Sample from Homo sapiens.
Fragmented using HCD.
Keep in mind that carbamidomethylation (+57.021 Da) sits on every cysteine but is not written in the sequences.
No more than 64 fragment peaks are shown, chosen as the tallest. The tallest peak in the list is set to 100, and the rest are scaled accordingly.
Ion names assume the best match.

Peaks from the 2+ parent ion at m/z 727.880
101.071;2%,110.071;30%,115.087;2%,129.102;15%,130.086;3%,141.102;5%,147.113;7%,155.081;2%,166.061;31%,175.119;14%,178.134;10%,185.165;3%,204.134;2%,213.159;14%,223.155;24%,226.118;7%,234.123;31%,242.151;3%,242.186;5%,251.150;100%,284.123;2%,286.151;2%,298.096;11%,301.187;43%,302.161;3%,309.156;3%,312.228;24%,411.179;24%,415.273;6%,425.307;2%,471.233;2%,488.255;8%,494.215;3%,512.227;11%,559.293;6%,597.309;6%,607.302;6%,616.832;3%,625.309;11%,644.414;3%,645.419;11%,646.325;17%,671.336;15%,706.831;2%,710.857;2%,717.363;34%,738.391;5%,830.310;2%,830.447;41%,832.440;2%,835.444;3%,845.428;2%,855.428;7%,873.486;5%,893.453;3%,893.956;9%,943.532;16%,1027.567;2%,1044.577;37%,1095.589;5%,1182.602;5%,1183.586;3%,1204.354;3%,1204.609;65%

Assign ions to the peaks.
175.119 is y1 +R; 488.255 is y4 +GQQ; 559.293 is y5 +A; 646.325 is y6 +S; 717.363 is y7 +A; 830.447 is y8 +L; 943.532 is y9 +I; 1044.577 is y10 +T; 1204.609 is y11 +C; 671.336 is y12++ +H; 251.150 is b2 +LH; 411.179 is b3 +C; 512.227 is b4 +T; 625.309 is b5 +I; 738.391 is b6 +L; 286.151 is y2-NH3; 471.233 is y4-NH3; 494.215 is b4-H2O; 607.302 is b5-H2O; 223.155 is a2; 298.096 is HC internal; 101.071 is immonium Q; 110.071 is immonium H

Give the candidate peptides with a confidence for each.
  LHCTILASAGQQR - very strong, 99%

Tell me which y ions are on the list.
y1, y4, y5, y6, y7, y8, y9, y10, y11 and y12.

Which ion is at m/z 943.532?
It is y9 at m/z 943.532: the last 9 residues (ILASAGQQR), charge 1+.

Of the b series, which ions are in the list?
b2, b3, b4, b5 and b6.

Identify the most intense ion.
The ion b2 gives the peak at m/z 251.150; it corresponds to the first 2 residues (LH), charge 1+.